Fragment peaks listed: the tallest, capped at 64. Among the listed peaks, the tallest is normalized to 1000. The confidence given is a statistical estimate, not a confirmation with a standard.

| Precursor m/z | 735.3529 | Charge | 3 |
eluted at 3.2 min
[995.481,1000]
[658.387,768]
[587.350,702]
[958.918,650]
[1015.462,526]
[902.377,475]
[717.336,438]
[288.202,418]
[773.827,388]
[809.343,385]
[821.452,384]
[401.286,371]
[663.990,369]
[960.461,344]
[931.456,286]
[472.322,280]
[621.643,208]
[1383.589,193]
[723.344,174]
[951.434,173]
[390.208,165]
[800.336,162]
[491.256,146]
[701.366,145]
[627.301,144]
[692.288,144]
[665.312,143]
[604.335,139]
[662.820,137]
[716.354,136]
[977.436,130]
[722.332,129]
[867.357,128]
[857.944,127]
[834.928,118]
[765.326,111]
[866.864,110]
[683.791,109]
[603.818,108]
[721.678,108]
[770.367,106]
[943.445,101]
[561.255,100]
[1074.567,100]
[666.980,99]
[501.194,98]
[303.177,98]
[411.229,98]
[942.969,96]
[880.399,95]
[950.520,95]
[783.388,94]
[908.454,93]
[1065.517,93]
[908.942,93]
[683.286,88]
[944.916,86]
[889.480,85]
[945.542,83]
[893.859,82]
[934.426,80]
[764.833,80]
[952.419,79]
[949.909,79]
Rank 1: TLTYDAGGTASTDEYADAIIR
Estimated probability: 90%
Elemental formula: C94H146N24O37 | Matched intensity: 32% | Precursor neutral mass: 2203.037 Da
Assignments:
ion	m/z
y2	288.202
y3	401.286
y4	472.322
y5	587.350
y6	658.387
y7	821.452
y7^2+	411.229
y9	1065.517
y11^2+	627.301
y12^2+	662.820
y15^2+	770.367
b6	665.312
b7	722.332
b9	880.399
b10	951.434
b14	1383.589

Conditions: Protein cleavage by trypsin. Mass spectrometer: LTQ Orbitrap Velos. Fragmentation method: CID.